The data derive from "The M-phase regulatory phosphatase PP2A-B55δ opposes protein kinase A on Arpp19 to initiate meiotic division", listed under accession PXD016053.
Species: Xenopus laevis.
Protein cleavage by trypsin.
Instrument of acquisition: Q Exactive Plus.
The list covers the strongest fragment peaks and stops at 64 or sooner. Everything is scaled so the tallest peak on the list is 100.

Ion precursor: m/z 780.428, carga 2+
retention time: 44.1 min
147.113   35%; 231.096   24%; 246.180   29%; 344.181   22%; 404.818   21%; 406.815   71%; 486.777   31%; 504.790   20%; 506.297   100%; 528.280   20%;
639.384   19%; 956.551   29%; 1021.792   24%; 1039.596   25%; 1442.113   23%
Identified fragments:
y_1 +K: 147.113
y_2 +V: 246.180
y_4 +PY: 506.297
y_8: 956.551
b_2 +ET: 231.096
b_3 +I: 344.181
y_9-CH4SO: 1039.596
ID: ETIIM(+15.99)SHILPYVK
Match confidence: 99%
Other possibilities: none found
Theoretical neutral mass: 1558.8429 Da; Matched intensity: 53%; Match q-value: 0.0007